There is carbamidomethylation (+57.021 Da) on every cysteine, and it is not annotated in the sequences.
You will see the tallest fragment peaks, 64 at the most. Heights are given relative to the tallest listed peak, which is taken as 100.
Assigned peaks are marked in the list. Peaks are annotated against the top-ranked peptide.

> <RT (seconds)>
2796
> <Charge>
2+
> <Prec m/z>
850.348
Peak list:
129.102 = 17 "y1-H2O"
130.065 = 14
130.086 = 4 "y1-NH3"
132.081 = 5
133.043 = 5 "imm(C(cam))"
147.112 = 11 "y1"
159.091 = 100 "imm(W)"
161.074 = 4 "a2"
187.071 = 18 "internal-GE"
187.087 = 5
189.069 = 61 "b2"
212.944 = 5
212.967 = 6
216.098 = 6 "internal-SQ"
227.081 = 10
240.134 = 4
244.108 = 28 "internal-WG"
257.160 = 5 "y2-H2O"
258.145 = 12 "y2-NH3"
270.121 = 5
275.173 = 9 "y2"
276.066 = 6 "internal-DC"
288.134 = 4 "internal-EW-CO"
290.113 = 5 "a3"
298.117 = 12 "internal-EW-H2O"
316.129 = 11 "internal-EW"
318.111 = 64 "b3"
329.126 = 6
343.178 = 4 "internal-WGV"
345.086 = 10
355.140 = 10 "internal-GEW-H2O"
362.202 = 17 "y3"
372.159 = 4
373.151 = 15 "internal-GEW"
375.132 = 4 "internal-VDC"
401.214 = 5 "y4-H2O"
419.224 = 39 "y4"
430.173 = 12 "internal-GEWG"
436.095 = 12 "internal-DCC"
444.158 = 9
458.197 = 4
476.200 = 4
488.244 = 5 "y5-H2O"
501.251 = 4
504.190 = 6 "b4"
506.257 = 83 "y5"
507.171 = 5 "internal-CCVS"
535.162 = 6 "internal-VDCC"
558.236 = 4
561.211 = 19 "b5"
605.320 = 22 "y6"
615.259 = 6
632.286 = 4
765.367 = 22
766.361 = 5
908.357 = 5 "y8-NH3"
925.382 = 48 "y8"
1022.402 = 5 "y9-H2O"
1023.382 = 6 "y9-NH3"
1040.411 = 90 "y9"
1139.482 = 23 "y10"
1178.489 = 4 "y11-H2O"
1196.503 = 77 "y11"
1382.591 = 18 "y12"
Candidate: MGEWGVDCCVSGSQK, almost certain, 99%
PTMs: only the fixed ones
Chemical formula: C68H106N20O25S3
Calculated monoisotopic mass: 1698.6800 Da
Share of listed intensity explained: 87%
Bonds covered: 12 of 14
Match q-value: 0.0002

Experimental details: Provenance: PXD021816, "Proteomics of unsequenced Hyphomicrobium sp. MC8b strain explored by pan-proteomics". Source organism: Hyphomicrobium sp. MC8b. Sample details: strain: MC8b; material: cells; medium: mineral minimal medium; time: exponential phase; genome: PRJEB40967. The digestion used trypsin. The mass spectrometer used for acquisition was Q Exactive HF.